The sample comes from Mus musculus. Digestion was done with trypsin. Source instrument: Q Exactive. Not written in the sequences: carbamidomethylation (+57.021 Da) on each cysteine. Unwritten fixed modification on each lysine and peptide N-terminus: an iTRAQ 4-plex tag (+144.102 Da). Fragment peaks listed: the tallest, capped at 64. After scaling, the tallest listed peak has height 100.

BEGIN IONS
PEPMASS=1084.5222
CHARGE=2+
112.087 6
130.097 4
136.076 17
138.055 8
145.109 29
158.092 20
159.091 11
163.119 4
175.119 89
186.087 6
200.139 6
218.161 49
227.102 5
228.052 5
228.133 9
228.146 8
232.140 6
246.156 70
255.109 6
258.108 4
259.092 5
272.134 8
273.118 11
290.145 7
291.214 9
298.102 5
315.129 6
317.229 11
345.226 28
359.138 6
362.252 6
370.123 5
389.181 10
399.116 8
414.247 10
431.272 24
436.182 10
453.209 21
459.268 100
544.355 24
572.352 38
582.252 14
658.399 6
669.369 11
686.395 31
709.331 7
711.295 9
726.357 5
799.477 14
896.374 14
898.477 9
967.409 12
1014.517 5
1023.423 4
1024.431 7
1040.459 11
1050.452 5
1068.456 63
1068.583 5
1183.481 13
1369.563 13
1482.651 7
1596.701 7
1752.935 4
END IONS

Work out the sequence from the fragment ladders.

For the precursor at m/z 1084.5222 in charge state 2+, the neutral mass is 2167.030 Da.

We read the y series from the C-terminus, starting from water plus a proton (19.018):
y1 175.119: +156.101 = R
y2 290.145: +115.026 = D
y3 453.209: +163.064 = Y
y4 582.252: +129.043 = E
y5 711.295: +129.043 = E
y7 896.374: +185.079 = a gap consistent with A + N, or G + Q
y8 967.409: +71.035 = A
y9 1068.456: +101.047 = T
y10 1183.481: +115.025 = D
y11 1369.563: +186.082 = W
y12 1482.651: +113.088 = L/I
y13 1596.701: +114.050 = N
MH+ - last y ion: 571.34 = a gap, left open

In the b series, reading runs from the N-terminus and begins at a proton (1.007):
b1 246.156: +245.149 = T with the terminal +144.10
b2 345.226: +99.070 = V
b3 459.268: +114.042 = N
b4 572.352: +113.084 = L/I
b5 686.395: +114.043 = N
b6 799.477: +113.082 = L/I

Reading, N- to C-terminus: TVNLNLWDTA[gap 185.079]EEYDR (unresolved stretches are given as masses). L is written for L/I.

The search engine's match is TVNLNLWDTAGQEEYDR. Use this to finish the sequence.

185.079 Da is GQ, whose residues add up to 185.080.
The peptide's calculated mass is 2167.030 Da.

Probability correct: 99%
Peak identities:
y1 175.12
y2 290.15
y3 453.21
y4 582.25
y5 711.30
y7 896.37
y8 967.41
y9 1068.46
y10 1183.48
y11 1369.56
y12 1482.65
y13 1596.70
b1 246.16
b2 345.23
b3 459.27
b4 572.35
b5 686.40
b6 799.48
y1-NH3 158.09
y2-H2O 272.13
y2-NH3 273.12
y3-NH3 436.18
y9-H2O 1050.45
b5-NH3 669.37
a1 218.16
a2 317.23
a3 431.27
a4 544.36
a5 658.40
internal GQ 186.09
internal NL-CO 200.14
internal NL 228.13
internal QE 258.11
internal EE 259.09
internal GQE 315.13
immonium R-NH3 112.09
immonium Y 136.08
immonium W 159.09
intact tag 145.11